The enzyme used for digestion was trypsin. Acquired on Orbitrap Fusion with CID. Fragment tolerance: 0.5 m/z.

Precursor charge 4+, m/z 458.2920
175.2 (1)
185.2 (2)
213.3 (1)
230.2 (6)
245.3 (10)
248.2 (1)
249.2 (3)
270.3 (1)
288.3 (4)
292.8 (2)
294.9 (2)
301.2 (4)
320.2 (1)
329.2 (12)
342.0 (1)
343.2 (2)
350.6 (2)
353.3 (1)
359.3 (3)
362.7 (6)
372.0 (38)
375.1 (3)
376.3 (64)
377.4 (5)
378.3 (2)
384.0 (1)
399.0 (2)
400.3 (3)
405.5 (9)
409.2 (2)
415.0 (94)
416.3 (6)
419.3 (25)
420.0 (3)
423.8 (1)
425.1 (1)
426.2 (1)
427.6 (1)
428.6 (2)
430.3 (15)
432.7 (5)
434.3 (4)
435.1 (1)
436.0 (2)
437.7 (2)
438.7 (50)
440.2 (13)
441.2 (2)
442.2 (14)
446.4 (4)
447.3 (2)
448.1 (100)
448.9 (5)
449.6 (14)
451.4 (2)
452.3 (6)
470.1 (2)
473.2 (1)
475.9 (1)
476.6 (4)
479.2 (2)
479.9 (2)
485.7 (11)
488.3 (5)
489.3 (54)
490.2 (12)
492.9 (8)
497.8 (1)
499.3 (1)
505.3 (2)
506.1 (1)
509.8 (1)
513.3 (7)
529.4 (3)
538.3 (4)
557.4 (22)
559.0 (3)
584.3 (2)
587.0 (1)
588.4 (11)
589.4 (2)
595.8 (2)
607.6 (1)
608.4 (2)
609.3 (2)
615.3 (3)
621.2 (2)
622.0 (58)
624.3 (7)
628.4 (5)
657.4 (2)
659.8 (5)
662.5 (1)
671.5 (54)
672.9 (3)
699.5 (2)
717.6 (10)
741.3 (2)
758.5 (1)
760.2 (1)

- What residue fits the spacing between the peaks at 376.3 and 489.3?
  Gap: 113.0 | Match: leucine or isoleucine (L/I) | Residue mass: 113.1

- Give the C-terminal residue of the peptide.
  Lysine, symbol K.

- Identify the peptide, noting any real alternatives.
  [+229.1629]-IK[+229.1629]HFEEVIK[+229.1629] (0.99)

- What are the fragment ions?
  448.1: b7^3+
415.0: b6^3+ or y5-18^2+
376.3: y1
622.0: b6^2+
489.3: y2
671.5: b7^2+
372.0: b5^3+
419.3: b3^2+
490.2: y2 isotope
329.2: b4^3+
588.4: y3
485.7: b8^3+
245.3: y2^2+
717.6: y4
492.9: b4^2+
377.4: y1 isotope
589.4: y3 isotope

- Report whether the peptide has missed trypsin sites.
  Cleavage did not occur after K2; the total is 1.

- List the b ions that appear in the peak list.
  b3, b4, b5, b6, b7 and b8.

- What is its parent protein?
  COP9 signalosome complex subunit 2 (PAPYR_6561, A0ABQ8UHK6), residues 205 to 213.

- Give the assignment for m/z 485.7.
  Peak at m/z 485.7, assigned b8^3+: the first 8 residues (IKHFEEVI), charge 3+.